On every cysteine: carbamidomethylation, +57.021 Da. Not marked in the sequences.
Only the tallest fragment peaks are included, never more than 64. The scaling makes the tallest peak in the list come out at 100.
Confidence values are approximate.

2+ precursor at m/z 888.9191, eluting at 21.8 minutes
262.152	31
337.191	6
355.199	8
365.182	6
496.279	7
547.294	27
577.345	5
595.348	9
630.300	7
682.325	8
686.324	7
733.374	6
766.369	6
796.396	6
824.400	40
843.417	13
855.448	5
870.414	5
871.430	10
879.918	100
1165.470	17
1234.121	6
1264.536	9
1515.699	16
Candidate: EGPVLVWCSSDRESR
Match confidence: 0.90
Molecular formula: C74H117N23O26S | Calculated mass: 1775.8261 Da | Bonds covered: 5 of 14 | Protein: Beta-ketoacyl synthase N-terminal domain-containing protein (MXAN_2097, Q1DAJ8) | Position in protein: 328-342 | Species: Myxococcus xanthus
Ions assigned:
262.152	31 y2
337.191	6 ?
355.199	8 ?
365.182	6 b4-H2O
496.279	7 b5
547.294	27 y4
577.345	5 ?
595.348	9 b6
630.300	7 ?
682.325	8 ?
686.324	7 ?
733.374	6 ?
766.369	6 ?
796.396	6 ?
824.400	40 y14^2
843.417	13 ?
855.448	5 ?
870.414	5 ?
871.430	10 ?
879.918	100 p-H2O^2
1165.470	17 y9-NH3
1234.121	6 ?
1264.536	9 y10-NH3
1515.699	16 b13

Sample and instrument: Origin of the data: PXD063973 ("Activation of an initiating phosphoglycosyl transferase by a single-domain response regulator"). Sample source (organism): Myxococcus xanthus DK 1622. Sample conditions: strain: DK1622 background; material: cells. enzyme=trypsin. Fragment spectra were generated by HCD and measured on Orbitrap Exploris 480.